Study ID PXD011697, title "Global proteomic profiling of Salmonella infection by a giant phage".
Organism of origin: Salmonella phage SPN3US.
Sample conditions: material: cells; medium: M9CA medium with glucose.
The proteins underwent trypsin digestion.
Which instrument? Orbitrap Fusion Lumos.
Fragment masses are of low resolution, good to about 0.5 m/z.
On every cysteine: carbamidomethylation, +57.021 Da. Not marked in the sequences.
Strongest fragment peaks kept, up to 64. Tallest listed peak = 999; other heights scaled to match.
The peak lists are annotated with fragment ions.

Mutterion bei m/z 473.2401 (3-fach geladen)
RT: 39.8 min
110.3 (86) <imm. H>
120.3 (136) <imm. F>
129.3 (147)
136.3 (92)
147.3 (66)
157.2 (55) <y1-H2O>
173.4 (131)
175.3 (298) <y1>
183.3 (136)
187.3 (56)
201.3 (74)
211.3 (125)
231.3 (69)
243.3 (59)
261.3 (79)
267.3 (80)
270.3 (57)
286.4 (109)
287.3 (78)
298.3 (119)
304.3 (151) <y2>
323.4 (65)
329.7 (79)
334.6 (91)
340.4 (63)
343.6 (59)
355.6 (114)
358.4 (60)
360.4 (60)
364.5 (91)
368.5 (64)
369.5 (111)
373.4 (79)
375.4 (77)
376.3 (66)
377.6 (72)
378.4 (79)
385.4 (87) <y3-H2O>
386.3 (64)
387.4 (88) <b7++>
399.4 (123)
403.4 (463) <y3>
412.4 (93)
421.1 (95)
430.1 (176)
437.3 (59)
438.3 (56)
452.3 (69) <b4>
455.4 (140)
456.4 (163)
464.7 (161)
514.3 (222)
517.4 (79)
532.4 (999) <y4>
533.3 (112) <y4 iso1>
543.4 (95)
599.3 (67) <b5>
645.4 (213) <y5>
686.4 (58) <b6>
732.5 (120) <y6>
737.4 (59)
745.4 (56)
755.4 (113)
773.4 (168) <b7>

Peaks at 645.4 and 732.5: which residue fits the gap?
The distance between the peaks is 87.1, which fits the residue mass of serine (S), 87.0.

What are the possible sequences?
GKHEFSSIEVER (0.99)

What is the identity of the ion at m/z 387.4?
m/z 387.4 is b7++: the first 7 residues (GKHEFSS), charge 2+.

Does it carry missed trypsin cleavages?
The number of missed sites is 1: after K2.

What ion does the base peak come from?
Ion: y4. m/z: 532.4. Corresponds to the last 4 residues (EVER), charge 1+.

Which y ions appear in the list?
y1, y2, y3, y4, y5 and y6.